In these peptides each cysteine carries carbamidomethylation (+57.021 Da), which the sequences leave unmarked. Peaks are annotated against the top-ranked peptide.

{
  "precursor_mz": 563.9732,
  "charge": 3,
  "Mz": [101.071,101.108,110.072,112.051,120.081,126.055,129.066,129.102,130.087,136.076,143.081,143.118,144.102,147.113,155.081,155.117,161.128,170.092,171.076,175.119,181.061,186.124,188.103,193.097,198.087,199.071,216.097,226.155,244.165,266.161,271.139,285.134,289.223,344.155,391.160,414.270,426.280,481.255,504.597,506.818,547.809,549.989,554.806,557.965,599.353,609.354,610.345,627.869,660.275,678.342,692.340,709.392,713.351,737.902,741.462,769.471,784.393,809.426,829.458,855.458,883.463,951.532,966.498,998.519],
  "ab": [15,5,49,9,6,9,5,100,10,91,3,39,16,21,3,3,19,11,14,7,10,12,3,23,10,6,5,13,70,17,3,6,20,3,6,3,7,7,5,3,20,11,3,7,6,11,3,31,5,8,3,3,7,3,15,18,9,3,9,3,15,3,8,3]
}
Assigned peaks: 147.11 -> y1; 289.22 -> y2; 426.28 -> y3; 769.47 -> y6; 506.82 -> y8++; 599.35 -> y10++; 627.87 -> y11++; 709.39 -> y12++; 737.90 -> y13++; 216.10 -> b2; 129.10 -> y1-H2O; 130.09 -> y1-NH3; 198.09 -> b2-H2O; 199.07 -> b2-NH3; 660.28 -> b7-H2O; 692.34 -> b13-H2O++; 101.07 -> a1; 188.10 -> a2; 557.97 -> precursor-H2O+++; 344.16 -> internal-GGQT; 481.26 -> internal-PVFH; 101.11 -> imm(K); 110.07 -> imm(H); 120.08 -> imm(F); 136.08 -> imm(Y)
Sequences that fit: {"QSGYGGQTK[Methyl]PVFHK[Methyl]K": 0.80, "QSGYGGQTK[Methyl]PVFHKK[Methyl]": 0.10}
Precursor neutral mass: 1688.898 Da

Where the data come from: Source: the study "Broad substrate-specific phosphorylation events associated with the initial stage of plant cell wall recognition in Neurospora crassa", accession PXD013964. The specimen is from Neurospora crassa. Sample details: strain: FGSC 2489; genotype: wild type; medium: Vogel's salts, pre-grown on 2% sucrose; treatment: glucomannodextrins; dose: 2 mM; time: 2 minute. Protease: trypsin. The experiment used Q Exactive as its mass spectrometer.